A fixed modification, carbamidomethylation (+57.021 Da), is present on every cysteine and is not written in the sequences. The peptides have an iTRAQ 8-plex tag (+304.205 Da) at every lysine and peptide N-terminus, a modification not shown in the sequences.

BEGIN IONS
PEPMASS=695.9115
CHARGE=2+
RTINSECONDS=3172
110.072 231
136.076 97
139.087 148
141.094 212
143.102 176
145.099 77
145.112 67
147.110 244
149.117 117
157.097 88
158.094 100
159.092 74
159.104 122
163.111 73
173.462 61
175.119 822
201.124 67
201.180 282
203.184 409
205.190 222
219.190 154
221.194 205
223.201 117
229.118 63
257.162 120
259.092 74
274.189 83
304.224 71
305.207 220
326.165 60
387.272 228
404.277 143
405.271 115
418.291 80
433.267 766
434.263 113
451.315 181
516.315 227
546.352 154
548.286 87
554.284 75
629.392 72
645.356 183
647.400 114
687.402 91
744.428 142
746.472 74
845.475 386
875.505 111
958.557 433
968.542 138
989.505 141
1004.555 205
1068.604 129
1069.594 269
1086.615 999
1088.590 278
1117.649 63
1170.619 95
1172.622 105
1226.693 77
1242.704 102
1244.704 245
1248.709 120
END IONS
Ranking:
- QITVEELVR, probability 0.99
Precursor error: -3.6 ppm; Explained intensity: 39%; Bond coverage: 8 of 8
Fragment ions: 158.09 [y1-17], 175.12 [y1], 257.16 [y2-17], 274.19 [y2], 387.27 [y3], 405.27 [a1], 433.27 [b1], 516.32 [y4], 546.35 [b2], 629.39 [b3-18], 645.36 [y5], 647.40 [b3], 687.40 [p-17(2+)], 744.43 [y6], 746.47 [b4], 845.48 [y7], 875.51 [b5], 958.56 [y8], 1004.56 [b6], 1117.65 [b7]

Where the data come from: In terms of species, the sample is from Sus scrofa domesticus. The sample: run type: fraction series; strain: Duroc x Landrace x Large White crossbred; material: longissimus dorsi skeletal muscle; multiplexed diets: control (1.31% lysine), lysine deficiency (0.83% lysine), lysine rescue, pooled reference; fraction: 14. The proteins were cleaved with trypsin. Spectra were acquired by HCD fragmentation; the instrument was Orbitrap Fusion.